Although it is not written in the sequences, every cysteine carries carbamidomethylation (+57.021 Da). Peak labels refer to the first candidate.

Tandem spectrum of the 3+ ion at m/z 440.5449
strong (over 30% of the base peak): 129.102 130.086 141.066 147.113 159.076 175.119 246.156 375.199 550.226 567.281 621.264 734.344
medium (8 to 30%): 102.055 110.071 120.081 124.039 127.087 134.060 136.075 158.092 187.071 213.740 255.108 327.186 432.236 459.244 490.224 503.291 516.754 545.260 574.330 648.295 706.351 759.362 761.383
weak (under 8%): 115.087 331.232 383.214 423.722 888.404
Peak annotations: 175.119 is y1 +R | 246.156 is y2 +A | 375.199 is y3 +E | 490.224 is y4 +D | 648.295 is y6 +GT | 761.383 is y7 +L | 459.244 is y8++ +R | 516.754 is y9++ +D | 567.281 is y10++ +T | 187.071 is b2 +GE | 158.092 is y1-NH3 | 159.076 is a2 | 102.055 is Imm-E
What it could be:
* GETDRLGTDEAR [secure, 99%]
Molecular formula: C51H86N18O23
Calculated monoisotopic mass: 1318.6113 Da
Mass error: +1.2 ppm
Share of listed intensity explained: 37%
Bonds covered: 9 of 11
Organism: Dreissena polymorpha

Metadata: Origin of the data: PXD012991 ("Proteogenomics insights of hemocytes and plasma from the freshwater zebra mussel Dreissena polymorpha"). Species: Dreissena polymorpha. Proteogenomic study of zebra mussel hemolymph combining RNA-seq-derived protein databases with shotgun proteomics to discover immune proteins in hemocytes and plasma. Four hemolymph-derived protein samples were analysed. The proteins underwent trypsin digestion. Acquisition instrument: Q Exactive.